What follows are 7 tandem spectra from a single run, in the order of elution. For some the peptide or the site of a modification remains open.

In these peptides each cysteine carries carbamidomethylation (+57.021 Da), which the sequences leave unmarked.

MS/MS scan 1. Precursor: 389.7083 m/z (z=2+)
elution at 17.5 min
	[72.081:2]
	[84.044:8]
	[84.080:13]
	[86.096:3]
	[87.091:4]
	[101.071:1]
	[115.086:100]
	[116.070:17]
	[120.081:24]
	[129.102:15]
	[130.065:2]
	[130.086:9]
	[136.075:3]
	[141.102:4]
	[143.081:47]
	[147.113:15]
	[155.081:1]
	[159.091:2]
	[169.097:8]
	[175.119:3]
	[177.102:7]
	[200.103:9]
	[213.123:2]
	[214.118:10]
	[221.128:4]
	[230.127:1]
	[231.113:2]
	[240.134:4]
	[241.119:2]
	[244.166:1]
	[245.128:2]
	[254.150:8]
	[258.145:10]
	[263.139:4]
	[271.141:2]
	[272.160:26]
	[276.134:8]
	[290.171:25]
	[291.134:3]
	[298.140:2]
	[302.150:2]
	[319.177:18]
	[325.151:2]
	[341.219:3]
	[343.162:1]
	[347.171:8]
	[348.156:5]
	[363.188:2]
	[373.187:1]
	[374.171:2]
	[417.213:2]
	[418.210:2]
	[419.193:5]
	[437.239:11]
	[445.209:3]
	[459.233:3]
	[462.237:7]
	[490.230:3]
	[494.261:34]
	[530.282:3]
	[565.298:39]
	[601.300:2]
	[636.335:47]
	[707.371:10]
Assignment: AAAPAYSK
Match confidence: weak
Observed mass: 777.402 Da
Peaks accounted for:
	[72.081:2] ?
	[84.044:8] ?
	[84.080:13] K-NH3 immonium
	[86.096:3] ?
	[87.091:4] ?
	[101.071:1] ?
	[115.086:100] a_2
	[116.070:17] ?
	[120.081:24] ?
	[129.102:15] y_1-H2O
	[130.065:2] ?
	[130.086:9] y_1-NH3
	[136.075:3] Y immonium
	[141.102:4] int(AP-CO)
	[143.081:47] b_2
	[147.113:15] y_1
	[155.081:1] ?
	[159.091:2] ?
	[169.097:8] int(AP)
	[175.119:3] ?
	[177.102:7] ?
	[200.103:9] ?
	[213.123:2] ?
	[214.118:10] b_3
	[221.128:4] ?
	[230.127:1] ?
	[231.113:2] ?
	[240.134:4] int(AAP)
	[241.119:2] ?
	[244.166:1] ?
	[245.128:2] ?
	[254.150:8] ?
	[258.145:10] ?
	[263.139:4] ?
	[271.141:2] ?
	[272.160:26] ?
	[276.134:8] ?
	[290.171:25] ?
	[291.134:3] ?
	[298.140:2] ?
	[302.150:2] ?
	[319.177:18] ?
	[325.151:2] ?
	[341.219:3] ?
	[343.162:1] ?
	[347.171:8] ?
	[348.156:5] ?
	[363.188:2] ?
	[373.187:1] ?
	[374.171:2] ?
	[417.213:2] ?
	[418.210:2] ?
	[419.193:5] int(PAYS)
	[437.239:11] ?
	[445.209:3] ?
	[459.233:3] ?
	[462.237:7] ?
	[490.230:3] ?
	[494.261:34] ?
	[530.282:3] ?
	[565.298:39] y_5
	[601.300:2] ?
	[636.335:47] y_6
	[707.371:10] y_7

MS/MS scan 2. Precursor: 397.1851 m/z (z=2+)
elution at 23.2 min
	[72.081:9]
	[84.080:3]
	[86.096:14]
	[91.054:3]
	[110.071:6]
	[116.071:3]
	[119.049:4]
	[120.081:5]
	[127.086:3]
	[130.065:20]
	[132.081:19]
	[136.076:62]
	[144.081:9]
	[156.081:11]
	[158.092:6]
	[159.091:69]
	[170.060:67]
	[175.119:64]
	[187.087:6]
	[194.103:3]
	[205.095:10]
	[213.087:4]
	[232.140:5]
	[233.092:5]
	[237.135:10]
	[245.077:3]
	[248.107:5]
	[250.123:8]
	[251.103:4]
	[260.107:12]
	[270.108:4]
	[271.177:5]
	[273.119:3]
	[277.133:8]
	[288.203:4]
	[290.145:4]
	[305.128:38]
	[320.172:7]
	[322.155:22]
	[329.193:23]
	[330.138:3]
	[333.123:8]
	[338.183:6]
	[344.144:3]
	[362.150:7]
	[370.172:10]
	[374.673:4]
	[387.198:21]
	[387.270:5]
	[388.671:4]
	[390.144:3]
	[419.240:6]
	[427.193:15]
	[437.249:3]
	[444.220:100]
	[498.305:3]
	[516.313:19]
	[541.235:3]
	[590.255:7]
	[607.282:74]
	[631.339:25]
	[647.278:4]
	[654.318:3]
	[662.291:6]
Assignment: unknown
Observed mass: 792.356 Da

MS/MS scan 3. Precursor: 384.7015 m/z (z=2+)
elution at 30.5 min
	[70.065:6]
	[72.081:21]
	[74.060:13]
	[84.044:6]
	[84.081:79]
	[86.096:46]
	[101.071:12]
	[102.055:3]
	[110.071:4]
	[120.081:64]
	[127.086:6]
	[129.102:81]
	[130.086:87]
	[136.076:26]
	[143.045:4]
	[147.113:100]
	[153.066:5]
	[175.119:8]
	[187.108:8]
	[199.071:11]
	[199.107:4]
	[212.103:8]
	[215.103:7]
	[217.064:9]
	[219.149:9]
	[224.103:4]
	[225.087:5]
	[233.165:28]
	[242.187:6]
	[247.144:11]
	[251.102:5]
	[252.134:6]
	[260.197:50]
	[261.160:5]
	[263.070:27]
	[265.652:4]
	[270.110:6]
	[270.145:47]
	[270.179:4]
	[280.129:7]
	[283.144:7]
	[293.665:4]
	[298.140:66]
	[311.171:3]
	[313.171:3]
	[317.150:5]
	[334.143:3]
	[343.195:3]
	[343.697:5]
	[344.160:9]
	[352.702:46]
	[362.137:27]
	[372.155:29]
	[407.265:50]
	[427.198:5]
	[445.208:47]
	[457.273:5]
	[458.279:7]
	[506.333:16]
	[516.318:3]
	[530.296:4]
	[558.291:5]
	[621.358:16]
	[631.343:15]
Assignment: unidentified
Observed mass: 767.388 Da

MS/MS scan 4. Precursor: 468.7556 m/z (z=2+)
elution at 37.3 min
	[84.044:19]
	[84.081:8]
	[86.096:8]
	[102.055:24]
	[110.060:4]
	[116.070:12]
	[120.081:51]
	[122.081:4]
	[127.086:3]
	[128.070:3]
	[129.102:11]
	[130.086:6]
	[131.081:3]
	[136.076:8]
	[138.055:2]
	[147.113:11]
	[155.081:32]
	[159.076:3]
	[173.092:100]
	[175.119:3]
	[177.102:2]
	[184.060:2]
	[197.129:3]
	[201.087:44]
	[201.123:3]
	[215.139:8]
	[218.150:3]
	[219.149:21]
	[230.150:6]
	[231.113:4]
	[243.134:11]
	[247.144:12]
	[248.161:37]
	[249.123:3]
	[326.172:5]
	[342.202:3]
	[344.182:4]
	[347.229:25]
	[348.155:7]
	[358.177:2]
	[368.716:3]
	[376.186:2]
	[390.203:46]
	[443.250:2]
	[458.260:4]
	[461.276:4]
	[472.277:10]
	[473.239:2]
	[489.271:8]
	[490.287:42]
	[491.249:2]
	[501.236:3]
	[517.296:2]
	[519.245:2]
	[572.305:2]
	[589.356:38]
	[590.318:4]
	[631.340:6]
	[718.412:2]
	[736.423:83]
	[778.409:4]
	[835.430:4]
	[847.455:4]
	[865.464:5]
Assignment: AEFIELSK
Match confidence: moderate
Observed mass: 935.497 Da
Peaks accounted for:
	[84.044:19] E-H2O immonium
	[84.081:8] K-NH3 immonium
	[86.096:8] L/I immonium
	[102.055:24] E immonium
	[110.060:4] ?
	[116.070:12] ?
	[120.081:51] F immonium
	[122.081:4] ?
	[127.086:3] ?
	[128.070:3] ?
	[129.102:11] y_1-H2O
	[130.086:6] y_1-NH3
	[131.081:3] ?
	[136.076:8] ?
	[138.055:2] ?
	[147.113:11] y_1
	[155.081:32] ?
	[159.076:3] ?
	[173.092:100] a_2
	[175.119:3] ?
	[177.102:2] ?
	[184.060:2] ?
	[197.129:3] ?
	[201.087:44] b_2
	[201.123:3] int(LS)
	[215.139:8] int(IE-CO)
	[218.150:3] ?
	[219.149:21] ?
	[230.150:6] ?
	[231.113:4] ?
	[243.134:11] int(IE)
	[247.144:12] ?
	[248.161:37] ?
	[249.123:3] ?
	[326.172:5] ?
	[342.202:3] ?
	[344.182:4] ?
	[347.229:25] y_3
	[348.155:7] b_3
	[358.177:2] ?
	[368.716:3] y_6++
	[376.186:2] ?
	[390.203:46] int(EFI)
	[443.250:2] int(IELS)
	[458.260:4] y_4-H2O
	[461.276:4] ?
	[472.277:10] ?
	[473.239:2] ?
	[489.271:8] ?
	[490.287:42] ?
	[491.249:2] ?
	[501.236:3] ?
	[517.296:2] ?
	[519.245:2] int(EFIE)
	[572.305:2] ?
	[589.356:38] y_5
	[590.318:4] ?
	[631.340:6] ?
	[718.412:2] y_6-H2O
	[736.423:83] y_6
	[778.409:4] ?
	[835.430:4] ?
	[847.455:4] y_7-H2O
	[865.464:5] y_7

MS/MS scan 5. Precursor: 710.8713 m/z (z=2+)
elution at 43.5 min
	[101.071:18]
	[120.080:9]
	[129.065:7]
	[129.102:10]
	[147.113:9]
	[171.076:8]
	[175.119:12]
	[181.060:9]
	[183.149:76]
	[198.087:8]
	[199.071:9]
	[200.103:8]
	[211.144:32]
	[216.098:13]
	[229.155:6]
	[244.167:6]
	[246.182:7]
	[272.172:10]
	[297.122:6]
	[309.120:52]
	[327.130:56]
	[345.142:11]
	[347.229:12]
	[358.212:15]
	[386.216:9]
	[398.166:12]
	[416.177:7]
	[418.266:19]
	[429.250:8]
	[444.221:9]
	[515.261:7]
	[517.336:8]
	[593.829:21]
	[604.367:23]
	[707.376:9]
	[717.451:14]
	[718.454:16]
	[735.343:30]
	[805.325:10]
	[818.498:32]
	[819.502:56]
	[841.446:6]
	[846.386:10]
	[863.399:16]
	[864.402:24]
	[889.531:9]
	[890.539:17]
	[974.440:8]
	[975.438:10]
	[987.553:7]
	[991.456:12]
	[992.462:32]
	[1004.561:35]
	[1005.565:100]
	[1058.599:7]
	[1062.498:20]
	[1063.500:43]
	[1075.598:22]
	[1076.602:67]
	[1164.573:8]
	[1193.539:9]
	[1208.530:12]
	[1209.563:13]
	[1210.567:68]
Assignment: QIM(+15.99)GEELSGLTVK
Match confidence: moderate
Observed mass: 1419.728 Da
Peaks accounted for:
	[101.071:18] a_1
	[120.080:9] ?
	[129.065:7] ?
	[129.102:10] y_1-H2O
	[147.113:9] y_1
	[171.076:8] ?
	[175.119:12] ?
	[181.060:9] ?
	[183.149:76] ?
	[198.087:8] ?
	[199.071:9] ?
	[200.103:8] ?
	[211.144:32] ?
	[216.098:13] ?
	[229.155:6] y_2-NH3
	[244.167:6] ?
	[246.182:7] y_2
	[272.172:10] ?
	[297.122:6] ?
	[309.120:52] ?
	[327.130:56] ?
	[345.142:11] ?
	[347.229:12] y_3
	[358.212:15] ?
	[386.216:9] ?
	[398.166:12] ?
	[416.177:7] ?
	[418.266:19] ?
	[429.250:8] ?
	[444.221:9] ?
	[515.261:7] ?
	[517.336:8] y_5
	[593.829:21] ?
	[604.367:23] y_6
	[707.376:9] ?
	[717.451:14] y_7
	[718.454:16] ?
	[735.343:30] ?
	[805.325:10] ?
	[818.498:32] ?
	[819.502:56] ?
	[841.446:6] ?
	[846.386:10] ?
	[863.399:16] ?
	[864.402:24] ?
	[889.531:9] ?
	[890.539:17] ?
	[974.440:8] ?
	[975.438:10] ?
	[987.553:7] ?
	[991.456:12] ?
	[992.462:32] ?
	[1004.561:35] ?
	[1005.565:100] ?
	[1058.599:7] ?
	[1062.498:20] ?
	[1063.500:43] ?
	[1075.598:22] ?
	[1076.602:67] ?
	[1164.573:8] ?
	[1193.539:9] ?
	[1208.530:12] ?
	[1209.563:13] ?
	[1210.567:68] ?

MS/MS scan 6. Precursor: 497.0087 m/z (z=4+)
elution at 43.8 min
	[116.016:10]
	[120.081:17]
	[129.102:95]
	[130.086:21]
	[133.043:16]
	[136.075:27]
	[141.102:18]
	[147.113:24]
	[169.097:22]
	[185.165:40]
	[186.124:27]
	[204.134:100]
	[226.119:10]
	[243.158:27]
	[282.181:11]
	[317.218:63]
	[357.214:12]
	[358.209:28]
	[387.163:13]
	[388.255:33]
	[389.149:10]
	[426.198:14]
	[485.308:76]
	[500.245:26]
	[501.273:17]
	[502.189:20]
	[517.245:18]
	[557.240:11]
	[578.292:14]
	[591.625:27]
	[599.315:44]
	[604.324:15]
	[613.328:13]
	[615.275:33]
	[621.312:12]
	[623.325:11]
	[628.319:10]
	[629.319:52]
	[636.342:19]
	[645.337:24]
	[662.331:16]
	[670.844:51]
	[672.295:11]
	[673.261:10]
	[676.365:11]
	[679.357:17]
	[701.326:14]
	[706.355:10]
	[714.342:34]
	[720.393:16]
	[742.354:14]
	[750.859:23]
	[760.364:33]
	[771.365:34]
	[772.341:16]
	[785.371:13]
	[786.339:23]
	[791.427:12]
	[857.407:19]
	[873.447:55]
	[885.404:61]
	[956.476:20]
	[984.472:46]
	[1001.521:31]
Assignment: none found
Observed mass: 1984.006 Da

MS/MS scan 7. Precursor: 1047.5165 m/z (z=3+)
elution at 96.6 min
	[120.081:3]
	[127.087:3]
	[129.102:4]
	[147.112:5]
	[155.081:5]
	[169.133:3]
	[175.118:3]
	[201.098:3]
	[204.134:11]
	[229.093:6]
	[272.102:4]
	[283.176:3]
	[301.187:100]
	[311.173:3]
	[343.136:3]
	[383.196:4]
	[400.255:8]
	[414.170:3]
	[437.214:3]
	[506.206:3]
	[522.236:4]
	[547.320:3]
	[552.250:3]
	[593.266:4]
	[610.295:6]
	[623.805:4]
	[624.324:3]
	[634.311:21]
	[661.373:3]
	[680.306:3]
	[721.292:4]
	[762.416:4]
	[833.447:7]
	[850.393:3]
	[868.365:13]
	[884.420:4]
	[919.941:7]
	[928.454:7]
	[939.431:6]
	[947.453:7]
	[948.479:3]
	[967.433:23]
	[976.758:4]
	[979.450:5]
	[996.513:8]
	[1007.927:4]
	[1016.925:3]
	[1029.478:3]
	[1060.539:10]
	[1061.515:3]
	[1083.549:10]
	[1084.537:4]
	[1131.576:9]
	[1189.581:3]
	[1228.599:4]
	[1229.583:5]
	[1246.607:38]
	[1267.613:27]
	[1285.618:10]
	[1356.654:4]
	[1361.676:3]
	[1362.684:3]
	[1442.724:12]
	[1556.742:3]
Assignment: no peptide assigned
Observed mass: 3139.528 Da

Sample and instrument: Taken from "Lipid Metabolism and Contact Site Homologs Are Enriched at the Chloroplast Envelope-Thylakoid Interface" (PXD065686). This sample is of Lathyrus oleraceus origin. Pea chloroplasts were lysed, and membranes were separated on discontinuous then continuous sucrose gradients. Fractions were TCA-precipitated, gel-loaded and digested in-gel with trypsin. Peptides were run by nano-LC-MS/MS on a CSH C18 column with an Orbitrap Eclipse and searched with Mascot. Cleavage enzyme: trypsin. Instrument used: Orbitrap Eclipse.